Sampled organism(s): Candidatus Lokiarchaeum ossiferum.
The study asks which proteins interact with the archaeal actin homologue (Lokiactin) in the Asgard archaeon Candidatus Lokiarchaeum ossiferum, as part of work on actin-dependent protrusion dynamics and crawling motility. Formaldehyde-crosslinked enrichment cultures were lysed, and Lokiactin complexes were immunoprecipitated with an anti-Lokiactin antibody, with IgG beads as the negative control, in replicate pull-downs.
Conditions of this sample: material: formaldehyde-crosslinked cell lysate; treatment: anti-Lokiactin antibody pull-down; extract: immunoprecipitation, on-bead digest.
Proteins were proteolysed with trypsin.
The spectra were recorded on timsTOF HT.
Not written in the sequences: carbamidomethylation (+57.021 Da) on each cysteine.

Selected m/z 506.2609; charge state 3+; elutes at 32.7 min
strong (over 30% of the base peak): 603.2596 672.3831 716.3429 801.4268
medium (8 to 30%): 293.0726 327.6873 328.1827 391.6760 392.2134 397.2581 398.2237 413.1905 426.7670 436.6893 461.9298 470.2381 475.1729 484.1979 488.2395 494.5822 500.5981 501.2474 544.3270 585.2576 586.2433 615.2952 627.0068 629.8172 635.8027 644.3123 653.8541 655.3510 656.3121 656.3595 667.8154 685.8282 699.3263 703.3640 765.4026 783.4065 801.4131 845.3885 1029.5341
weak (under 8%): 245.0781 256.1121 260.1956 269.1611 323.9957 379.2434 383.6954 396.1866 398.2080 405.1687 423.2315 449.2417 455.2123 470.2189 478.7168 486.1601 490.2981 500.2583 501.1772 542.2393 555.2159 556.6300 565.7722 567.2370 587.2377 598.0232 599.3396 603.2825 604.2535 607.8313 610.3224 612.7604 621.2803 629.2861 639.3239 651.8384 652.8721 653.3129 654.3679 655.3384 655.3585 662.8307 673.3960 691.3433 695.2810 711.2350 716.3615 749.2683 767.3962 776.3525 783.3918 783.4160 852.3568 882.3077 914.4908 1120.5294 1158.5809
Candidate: KTEEDLEQFHLK [almost certain]
PTMs: none
Molecular formula: C67H105N17O23
Theoretical neutral mass: 1515.7569 Da
Matched intensity: 51%
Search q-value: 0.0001
Source protein: CpXC domain-containing protein (NEF87_002473, A0ABY6HS58)
Position in protein: 73-84
Taxon: Candidatus Lokiarchaeum
Residues the ladder does not order: K1-T2
Marked peaks: 603.2596 (b5); 672.3831 (y5); 716.3429 (b6); 801.4268 (y6); 544.3270 (y4); 644.3123 (y10^2); 685.8282 (b11^2); 397.2581 (y3); 845.3885 (b7); 699.3263 (b6-17); 488.2395 (b4); 585.2576 (b5-18); 635.8027 (y10-17^2); 328.1827 (y5-17^2); 586.2433 (b5-17); 1029.5341 (y8); 392.2134 (y6-18^2); 413.1905 (QFH internal); 470.2189 (b4-18); 542.2393 (EQFH internal); 245.0781 (ED internal); 449.2417 (y7-17^2); 629.2861 (b10^2); 1120.5294 (b9); 500.2583 (parent-18^3); 783.4160 (y6-18); 260.1956 (y2); 478.7168 (b8-17^2); 655.3585 (y5-17); 379.2434 (y3-18); 1158.5809 (y9)